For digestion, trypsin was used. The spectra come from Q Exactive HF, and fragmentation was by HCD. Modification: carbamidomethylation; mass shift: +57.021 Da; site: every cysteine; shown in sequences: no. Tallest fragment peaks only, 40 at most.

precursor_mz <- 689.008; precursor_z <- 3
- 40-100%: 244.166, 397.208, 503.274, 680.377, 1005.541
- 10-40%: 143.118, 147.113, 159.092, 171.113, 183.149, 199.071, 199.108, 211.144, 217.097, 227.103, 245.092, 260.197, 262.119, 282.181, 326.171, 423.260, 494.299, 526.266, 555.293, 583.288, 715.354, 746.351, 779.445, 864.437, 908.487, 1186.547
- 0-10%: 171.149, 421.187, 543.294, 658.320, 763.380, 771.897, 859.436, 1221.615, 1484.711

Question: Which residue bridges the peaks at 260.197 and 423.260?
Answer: The two peaks differ by 163.063; this matches tyrosine (Y), residue mass 163.063.

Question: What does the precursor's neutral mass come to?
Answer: Evaluating 3 × (m/z − 1.00728) gives 2064.002 Da.

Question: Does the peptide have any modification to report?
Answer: No, none to report.

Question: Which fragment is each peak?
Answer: y(1) +K = 147.113 | y(2) +L = 260.197 | y(3) +Y = 423.260 | y(4) +A = 494.299 | y(5) +W = 680.377 | y(6) +V = 779.445 | y(7) +E = 908.487 | y(8) +P = 1005.541 | y(8)^2 = 503.274 | y(10) +SE = 1221.615 | b(2) +FN = 262.119 | b(5) +PLA = 543.294 | b(6) +D = 658.320 | b(2)-NH3 = 245.092 | b(5)-NH3 = 526.266 | internal PL-CO = 183.149 | internal EP-CO = 199.108 | internal PL = 211.144 | internal EP = 227.103 | internal PLA = 282.181 | internal PEV = 326.171 | internal PLAD = 397.208 | internal WAY = 421.187 | internal PLADW = 583.288 | internal PEVWAY = 746.351 | immonium W = 159.092

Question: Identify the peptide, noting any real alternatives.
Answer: FNPLADWSEPEVWAYLK (confidence 99%)